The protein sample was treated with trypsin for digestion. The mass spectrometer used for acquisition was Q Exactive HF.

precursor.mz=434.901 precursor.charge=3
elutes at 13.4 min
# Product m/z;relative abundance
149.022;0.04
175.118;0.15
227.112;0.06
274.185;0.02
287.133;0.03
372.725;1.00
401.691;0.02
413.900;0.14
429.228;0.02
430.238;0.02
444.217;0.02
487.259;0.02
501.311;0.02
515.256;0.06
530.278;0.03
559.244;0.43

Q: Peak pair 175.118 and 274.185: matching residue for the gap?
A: The match is valine (V): gap 99.067, residue mass 99.068.

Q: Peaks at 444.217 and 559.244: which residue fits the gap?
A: Observed difference: 115.027. Matching residue: aspartate (D). Residue mass: 115.027.

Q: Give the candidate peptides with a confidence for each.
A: SRAEDSRVQVR (prob. 99%)

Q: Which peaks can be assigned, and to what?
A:
mz,ion
175.118,y1
274.185,y2
501.311,y4
372.725,y6(2+)
430.238,y7(2+)
530.278,y9(2+)
444.217,b4
559.244,b5
401.691,b7(2+)
515.256,b9(2+)
227.112,b2-NH3